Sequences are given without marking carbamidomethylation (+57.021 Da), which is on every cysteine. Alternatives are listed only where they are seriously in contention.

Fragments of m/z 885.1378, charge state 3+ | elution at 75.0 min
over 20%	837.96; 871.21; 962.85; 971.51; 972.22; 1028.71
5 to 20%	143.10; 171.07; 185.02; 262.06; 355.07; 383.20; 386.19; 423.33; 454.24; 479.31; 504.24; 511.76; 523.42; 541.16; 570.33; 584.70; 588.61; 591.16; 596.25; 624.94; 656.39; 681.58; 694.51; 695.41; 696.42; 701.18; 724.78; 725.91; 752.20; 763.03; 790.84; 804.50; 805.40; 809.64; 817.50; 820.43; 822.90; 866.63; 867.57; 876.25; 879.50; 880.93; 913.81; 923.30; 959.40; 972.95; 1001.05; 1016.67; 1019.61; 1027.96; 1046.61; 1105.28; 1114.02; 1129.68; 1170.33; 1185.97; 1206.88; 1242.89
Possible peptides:
  VAAGEK(carb)LPLTQDQVKLDGWAVESR 75%
  (carb)-VAAGEKLPLTQDQVKLDGWAVESR 10%
Ion assignments (top candidate):
y2: 262.06
y7: 804.50
y15^2: 866.63
y17^2: 971.51
y18^2: 1027.96
y19^2: 1114.02
y21^2: 1206.88
b2: 171.07
a2: 143.10
y17-H2O^2 or y17-NH3^2: 962.85

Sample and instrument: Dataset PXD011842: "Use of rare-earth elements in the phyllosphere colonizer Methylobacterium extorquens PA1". Source organism: Methylorubrum extorquens PA1. Conditions of this sample: strain: PA1; material: bacterial cells. Enzyme used for proteolysis: trypsin. How were the spectra acquired? On Orbitrap Fusion, using HCD. Expect fragment mass errors of up to 0.5 m/z.